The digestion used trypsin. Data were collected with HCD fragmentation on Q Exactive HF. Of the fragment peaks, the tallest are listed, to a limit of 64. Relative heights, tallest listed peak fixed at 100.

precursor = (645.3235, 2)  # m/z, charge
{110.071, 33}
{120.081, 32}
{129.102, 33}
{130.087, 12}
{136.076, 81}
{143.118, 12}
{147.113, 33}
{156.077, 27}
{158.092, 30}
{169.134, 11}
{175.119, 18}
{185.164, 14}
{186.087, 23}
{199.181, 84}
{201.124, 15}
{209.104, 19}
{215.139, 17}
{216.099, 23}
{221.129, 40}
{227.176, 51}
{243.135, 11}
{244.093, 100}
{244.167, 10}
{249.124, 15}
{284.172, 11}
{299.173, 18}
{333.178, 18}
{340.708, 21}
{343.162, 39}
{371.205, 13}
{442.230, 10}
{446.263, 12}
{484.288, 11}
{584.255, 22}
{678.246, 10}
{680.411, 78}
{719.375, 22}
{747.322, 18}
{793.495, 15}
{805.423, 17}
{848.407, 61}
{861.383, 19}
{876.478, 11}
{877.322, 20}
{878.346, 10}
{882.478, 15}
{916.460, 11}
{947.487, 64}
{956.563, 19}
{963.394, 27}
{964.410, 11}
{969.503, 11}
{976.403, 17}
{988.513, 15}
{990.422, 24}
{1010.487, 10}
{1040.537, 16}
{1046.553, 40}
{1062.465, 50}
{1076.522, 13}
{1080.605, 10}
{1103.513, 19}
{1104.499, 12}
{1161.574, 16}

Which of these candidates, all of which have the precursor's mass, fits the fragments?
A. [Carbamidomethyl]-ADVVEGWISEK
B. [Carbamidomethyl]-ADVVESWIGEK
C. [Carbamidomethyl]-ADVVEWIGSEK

Best fit: B

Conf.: 85%
Matched peaks: 244.093 = b2 | 947.487 = y8 | 848.407 = y7 | 1046.553 = y9 | 343.162 = b3 | 147.113 = y1 | 129.102 = y1-H2O | 216.099 = a2 | 719.375 = y6 | 333.178 = y3 | 1161.574 = y10 | 130.087 = y1-NH3 | 446.263 = y4 | 442.230 = b4